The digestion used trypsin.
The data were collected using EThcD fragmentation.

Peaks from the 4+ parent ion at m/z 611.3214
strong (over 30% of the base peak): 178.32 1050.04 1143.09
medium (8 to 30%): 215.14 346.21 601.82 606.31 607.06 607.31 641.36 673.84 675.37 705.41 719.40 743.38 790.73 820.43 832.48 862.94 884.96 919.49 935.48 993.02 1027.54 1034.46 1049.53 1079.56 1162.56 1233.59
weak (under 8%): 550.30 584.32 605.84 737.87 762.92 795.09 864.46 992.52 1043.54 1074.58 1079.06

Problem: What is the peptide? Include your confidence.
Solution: TLNDLTEDDKALAGHILFTAQR
Confidence: confident, 99%

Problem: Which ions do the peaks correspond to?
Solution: b2 = 215.14, c3 = 346.21, z11 2+ = 605.84, z5 = 606.31, parent-NH3 4+ = 607.06, z5+H = 607.31, z12 2+ = 641.36, c12 2+ = 673.84, c6 = 675.37, z13 2+ = 705.41, z6 = 719.40, c14 2+ = 737.87, y20 3+ = 743.38, z14 2+ = 762.92, z15 2+ = 820.43, z7 = 832.48, c16 2+ = 862.94, z16 2+ = 884.96, c17 2+ = 919.49, z17 2+ = 935.48, c18 2+ = 993.02, c9 = 1034.46, c19 2+ = 1043.54, z19 2+ = 1049.53, z19 2+ 13C = 1050.04, c20 2+ = 1079.06, c20 2+ 13C = 1079.56, c21 2+ = 1143.09, c10 = 1162.56, c11 = 1233.59